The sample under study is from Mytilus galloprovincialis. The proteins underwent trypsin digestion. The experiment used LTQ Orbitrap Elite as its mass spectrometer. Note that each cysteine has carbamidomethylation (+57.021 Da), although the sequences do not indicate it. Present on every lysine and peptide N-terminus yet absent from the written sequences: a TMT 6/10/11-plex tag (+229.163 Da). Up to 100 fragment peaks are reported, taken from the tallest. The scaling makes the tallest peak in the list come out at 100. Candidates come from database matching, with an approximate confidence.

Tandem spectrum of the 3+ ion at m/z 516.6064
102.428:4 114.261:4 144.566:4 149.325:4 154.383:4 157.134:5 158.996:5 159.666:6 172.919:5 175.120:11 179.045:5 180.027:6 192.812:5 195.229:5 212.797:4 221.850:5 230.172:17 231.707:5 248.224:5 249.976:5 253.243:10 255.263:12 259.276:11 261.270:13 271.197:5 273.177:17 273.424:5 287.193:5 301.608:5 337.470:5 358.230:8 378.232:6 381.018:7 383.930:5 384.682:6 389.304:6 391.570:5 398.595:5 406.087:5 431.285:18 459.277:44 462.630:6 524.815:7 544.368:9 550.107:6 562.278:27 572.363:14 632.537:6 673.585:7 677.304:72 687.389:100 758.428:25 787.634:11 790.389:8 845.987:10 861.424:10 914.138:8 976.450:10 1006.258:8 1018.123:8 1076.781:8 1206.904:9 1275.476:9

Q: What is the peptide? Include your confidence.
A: GATLDALDCNLR
Certainty: almost certain

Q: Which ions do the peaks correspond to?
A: 175.120 [y1], 230.172 [cleaved tag], 287.193 [b1], 358.230 [b2], 431.285 [a3], 459.277 [b3], 544.368 [a4], 562.278 [y4], 572.363 [b4], 677.304 [y5], 687.389 [b5], 758.428 [b6], 790.389 [y6], 861.424 [y7], 976.450 [y8]

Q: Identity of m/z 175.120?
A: Ion y1 is the peak at m/z 175.120: the last residue (R), charge 1+.

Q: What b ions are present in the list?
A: b1, b2, b3, b4, b5 and b6.

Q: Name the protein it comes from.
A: Uncharacterized protein (MGAL_10B005399, A0A8B6FD06), residues 322 to 333.